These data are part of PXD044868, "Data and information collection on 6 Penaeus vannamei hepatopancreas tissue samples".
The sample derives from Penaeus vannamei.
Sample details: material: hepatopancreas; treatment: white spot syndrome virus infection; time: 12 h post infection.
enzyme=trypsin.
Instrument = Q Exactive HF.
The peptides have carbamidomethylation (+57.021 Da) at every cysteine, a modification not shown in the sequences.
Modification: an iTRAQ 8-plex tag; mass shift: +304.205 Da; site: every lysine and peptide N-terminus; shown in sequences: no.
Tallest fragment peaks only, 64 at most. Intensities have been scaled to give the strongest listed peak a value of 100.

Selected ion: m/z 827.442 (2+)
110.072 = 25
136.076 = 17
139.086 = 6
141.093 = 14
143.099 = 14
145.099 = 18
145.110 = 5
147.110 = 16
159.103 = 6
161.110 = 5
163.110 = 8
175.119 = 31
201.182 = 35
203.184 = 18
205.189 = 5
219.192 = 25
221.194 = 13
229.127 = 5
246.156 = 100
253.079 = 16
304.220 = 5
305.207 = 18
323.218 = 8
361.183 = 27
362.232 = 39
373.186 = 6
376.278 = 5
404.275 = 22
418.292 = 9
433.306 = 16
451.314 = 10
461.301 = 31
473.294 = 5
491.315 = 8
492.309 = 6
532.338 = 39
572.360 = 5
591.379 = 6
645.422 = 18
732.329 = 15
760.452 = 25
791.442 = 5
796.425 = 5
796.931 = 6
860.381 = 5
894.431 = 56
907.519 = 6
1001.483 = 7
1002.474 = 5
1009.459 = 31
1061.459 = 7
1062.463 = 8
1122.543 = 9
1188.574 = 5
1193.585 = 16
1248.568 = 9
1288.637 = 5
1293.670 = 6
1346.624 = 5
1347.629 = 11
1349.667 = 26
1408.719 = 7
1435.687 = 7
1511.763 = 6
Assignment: GVAIN(deam)FVTADDAR
Chance of being right: 0.99
Mods: deamidation on N5
Formula: C65[13C]7H116N19[15N]O24
Theoretical neutral mass: 1652.8677 Da
Matched intensity: 48%
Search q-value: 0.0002
Precursor neutral mass: 1652.869 Da
Annotation:
m/z 175.12: y1
m/z 229.13: y2-NH3
m/z 246.16: y2
m/z 361.18: y3
m/z 362.23: b1
m/z 433.31: a2
m/z 461.30: b2
m/z 532.34: b3
m/z 645.42: b4
m/z 760.45: b5
m/z 894.43: y8
m/z 907.52: b6
m/z 1009.46: y9
m/z 1122.54: y10
m/z 1193.59: y11
m/z 1408.72: b11